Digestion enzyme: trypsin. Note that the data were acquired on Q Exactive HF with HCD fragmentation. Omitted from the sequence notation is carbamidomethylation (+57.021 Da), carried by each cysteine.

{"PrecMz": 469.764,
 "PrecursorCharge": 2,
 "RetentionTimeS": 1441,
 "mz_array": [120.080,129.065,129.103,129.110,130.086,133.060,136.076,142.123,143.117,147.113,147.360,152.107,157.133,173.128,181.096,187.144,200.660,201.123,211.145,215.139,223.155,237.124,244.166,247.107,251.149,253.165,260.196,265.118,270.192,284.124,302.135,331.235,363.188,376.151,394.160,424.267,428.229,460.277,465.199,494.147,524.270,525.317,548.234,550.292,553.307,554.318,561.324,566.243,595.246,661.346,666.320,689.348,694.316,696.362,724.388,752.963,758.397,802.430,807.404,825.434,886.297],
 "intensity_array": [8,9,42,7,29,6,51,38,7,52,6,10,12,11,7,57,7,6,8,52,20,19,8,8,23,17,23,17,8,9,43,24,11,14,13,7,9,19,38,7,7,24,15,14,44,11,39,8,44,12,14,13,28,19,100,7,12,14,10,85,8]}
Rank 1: ITYTEAIK
Estimated confidence: 0.99
Modified residues: none; Calculated mass: 937.5120 Da; Backbone bonds with an ion: 7 of 7; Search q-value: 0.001
Fragment assignments: y(1)-H2O (129.103) | y(1)-NH3 (130.086) | imm. Y (136.076) | y(1) (147.113) | a(2) (187.144) | b(2) (215.139) | int. TY-CO (237.124) | int. TY-H2O (247.107) | y(2) (260.196) | int. TY (265.118) | int. TEA-H2O (284.124) | int. TEA (302.135) | y(3) (331.235) | int. YTE-H2O (376.151) | int. YTE (394.160) | y(4) (460.277) | int. YTEA (465.199) | y(5) (561.324) | y(6) (724.388) | y(7) (825.434)